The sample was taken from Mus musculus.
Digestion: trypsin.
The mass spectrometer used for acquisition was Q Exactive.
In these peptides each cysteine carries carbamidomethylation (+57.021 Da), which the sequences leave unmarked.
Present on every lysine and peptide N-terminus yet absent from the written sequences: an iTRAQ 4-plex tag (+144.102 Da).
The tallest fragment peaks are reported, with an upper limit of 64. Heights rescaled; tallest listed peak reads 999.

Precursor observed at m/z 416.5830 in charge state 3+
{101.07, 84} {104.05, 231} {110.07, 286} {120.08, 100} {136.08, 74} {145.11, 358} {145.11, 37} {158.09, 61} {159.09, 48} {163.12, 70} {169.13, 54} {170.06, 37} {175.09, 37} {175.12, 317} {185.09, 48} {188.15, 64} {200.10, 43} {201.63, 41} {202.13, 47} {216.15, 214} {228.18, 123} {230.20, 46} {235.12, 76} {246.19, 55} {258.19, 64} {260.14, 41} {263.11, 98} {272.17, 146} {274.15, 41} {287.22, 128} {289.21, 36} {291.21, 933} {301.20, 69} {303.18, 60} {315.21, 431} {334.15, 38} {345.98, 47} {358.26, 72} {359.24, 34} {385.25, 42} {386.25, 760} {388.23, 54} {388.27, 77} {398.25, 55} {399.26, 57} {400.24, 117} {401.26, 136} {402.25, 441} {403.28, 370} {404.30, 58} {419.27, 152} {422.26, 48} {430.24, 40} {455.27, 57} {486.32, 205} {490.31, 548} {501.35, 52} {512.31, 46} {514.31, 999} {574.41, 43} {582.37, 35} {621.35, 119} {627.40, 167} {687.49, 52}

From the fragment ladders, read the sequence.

With m/z 416.5830 and charge 3+, the precursor has a neutral mass of 1246.727 Da.

y ladder, starting at 19.018 for water plus a proton, read from the C-terminus:
y1 291.21: +272.19 = K(+144.10)
y2 419.27: +128.06 = Q
y3 490.31: +71.04 = A
y4 621.35: +131.04 = M
Intact peptide (MH+) less the final y ion: 626.38 = a stretch of undetermined residues

Take a proton (1.007) as the start and read the b series from the N-terminus:
b1 216.15: +215.14 = A with the terminal +144.10
b2 315.21: +99.06 = V
b3 386.25: +71.04 = A
b4 514.31: +128.06 = Q
b5 627.40: +113.09 = L/I

Spectrum assigned to AVAQLMAQK (calc. 1246.731 Da). The masses do not tell L from I, so that choice is not read from the ladders.

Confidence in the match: confident, 99%
Fragment ions: 101.07 immonium Q, 104.05 immonium M, 145.11 whole tag, 188.15 a1, 200.10 AQ internal, 201.63 y2-NH3^2, 216.15 b1, 287.22 a2, 291.21 y1, 315.21 b2, 358.26 a3, 386.25 b3, 401.26 y2-H2O, 402.25 y2-NH3, 419.27 y2, 486.32 a4, 490.31 y3, 514.31 b4, 621.35 y4, 627.40 b5